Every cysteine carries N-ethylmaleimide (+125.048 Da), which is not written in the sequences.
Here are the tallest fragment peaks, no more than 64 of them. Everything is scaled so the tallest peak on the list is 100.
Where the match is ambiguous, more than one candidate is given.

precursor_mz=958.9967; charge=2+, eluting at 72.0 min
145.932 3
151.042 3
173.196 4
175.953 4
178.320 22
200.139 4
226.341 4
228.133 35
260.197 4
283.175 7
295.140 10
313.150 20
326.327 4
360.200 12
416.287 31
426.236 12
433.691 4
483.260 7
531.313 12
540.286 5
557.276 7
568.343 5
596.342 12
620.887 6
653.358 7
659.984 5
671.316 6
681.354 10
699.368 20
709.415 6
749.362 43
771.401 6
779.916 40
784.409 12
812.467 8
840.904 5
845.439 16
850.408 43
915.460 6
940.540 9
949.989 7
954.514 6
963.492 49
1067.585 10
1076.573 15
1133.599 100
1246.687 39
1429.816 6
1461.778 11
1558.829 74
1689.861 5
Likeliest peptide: AGVMPSQIGIITPYEGQR (0.99)
PTMs: none
Calculated monoisotopic mass: 1915.9826 Da
Backbone bonds with an ion: 10 of 17
Observed mass: 1915.979 Da
Order not shown by the fragments: A1-V3, S6-Q7, P13-E15, G16-R18
Marked peaks:
y3: 360.200
y6: 749.362
y7: 850.408
y8: 963.492
y9: 1076.573
y10: 1133.599
y11: 1246.687
y13: 1461.778
y14: 1558.829
y14 2+: 779.916
y15: 1689.861
y15 2+: 845.439
b3: 228.133
b7: 671.316
b8: 784.409
b10: 954.514
b11: 1067.585
y14-NH3 2+: 771.401
a3: 200.139
p-H2O 2+: 949.989
PSQ-H2O internal: 295.140
PSQ internal: 313.150
PSQI internal: 426.236
PSQIG internal: 483.260
PSQIGI internal: 596.342

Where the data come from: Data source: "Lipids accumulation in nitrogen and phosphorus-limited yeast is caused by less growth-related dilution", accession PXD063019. Organisms in this study: Yarrowia lipolytica and Rhodotorula toruloides. Sample conditions: strain: IFO0880; material: cells; method: label-free data-dependent acquisition, Orbitrap Fusion Lumos. Proteolysis: trypsin. Fragmentation | HCD.